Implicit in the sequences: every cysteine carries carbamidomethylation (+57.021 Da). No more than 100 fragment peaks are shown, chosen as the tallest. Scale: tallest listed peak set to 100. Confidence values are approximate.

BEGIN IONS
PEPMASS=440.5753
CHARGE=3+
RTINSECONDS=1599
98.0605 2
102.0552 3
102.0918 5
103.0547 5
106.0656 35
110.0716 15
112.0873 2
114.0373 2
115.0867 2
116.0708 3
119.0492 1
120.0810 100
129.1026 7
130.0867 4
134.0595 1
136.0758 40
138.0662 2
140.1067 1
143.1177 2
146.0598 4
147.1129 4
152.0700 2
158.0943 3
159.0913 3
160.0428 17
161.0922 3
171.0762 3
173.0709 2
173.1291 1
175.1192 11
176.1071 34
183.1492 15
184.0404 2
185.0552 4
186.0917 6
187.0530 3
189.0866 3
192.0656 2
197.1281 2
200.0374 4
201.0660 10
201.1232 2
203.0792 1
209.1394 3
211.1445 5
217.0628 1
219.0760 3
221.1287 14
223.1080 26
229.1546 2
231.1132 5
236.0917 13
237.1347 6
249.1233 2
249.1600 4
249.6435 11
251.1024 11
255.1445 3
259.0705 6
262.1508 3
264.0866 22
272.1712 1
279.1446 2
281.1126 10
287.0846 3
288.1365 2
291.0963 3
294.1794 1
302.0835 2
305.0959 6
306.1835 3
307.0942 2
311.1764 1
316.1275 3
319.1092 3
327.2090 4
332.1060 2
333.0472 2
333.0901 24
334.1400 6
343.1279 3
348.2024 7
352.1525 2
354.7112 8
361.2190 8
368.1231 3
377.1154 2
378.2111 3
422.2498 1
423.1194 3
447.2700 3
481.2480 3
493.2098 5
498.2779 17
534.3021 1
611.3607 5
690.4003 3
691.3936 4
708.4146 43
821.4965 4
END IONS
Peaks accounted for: 175.1192 is y(1)+ +R, 262.1508 is y(2)+ +S, 361.2190 is y(3)+ +V, 498.2779 is y(4)+ +H, 249.6435 is y(4)++, 611.3607 is y(5)+ +I, 306.1835 is y(5)++, 708.4146 is y(6)+ +P, 354.7112 is y(6)++, 821.4965 is y(7)+ +I, 249.1233 is b(2)+ +FT, 158.0943 is y(1)-NH3+, 481.2480 is y(4)-NH3+, 690.4003 is y(6)-H2O+, 691.3936 is y(6)-NH3+, 231.1132 is b(2)-H2O+, 221.1287 is a(2)+, 161.0922 is internal TS-CO, 171.0762 is internal TS-H2O, 183.1492 is internal IP-CO, 189.0866 is internal TS, 209.1394 is internal HV-CO, 211.1445 is internal IP, 223.1080 is internal SY-CO, 237.1347 is internal HV, 251.1024 is internal SY, 334.1400 is internal TSY-H2O, 348.2024 is internal PIH, 352.1525 is internal TSY, 447.2700 is internal PIHV, 534.3021 is internal PIHVS, 110.0716 is imm. H, 112.0873 is imm. R-NH3, 120.0810 is imm. F, 136.0758 is imm. Y
First choice: FTSYIPIHVSR 99%
Chemical formula: C62H94N16O16 | Theoretical neutral mass: 1318.7034 Da | Bond coverage: 8 of 10 | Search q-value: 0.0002 | Organism: Plasmodium falciparum | Measured neutral mass: 1318.704 Da

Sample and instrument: The sample derives from Plasmodium falciparum 3D7. The sample: genotype: episomal PfRbx1-myc expression; treatment: Myc-Trap immunoprecipitation; extract: anti-Myc immunoprecipitate eluate. The peptides result from digestion with trypsin. Acquisition details: instrument Q Exactive HF, fragmentation HCD.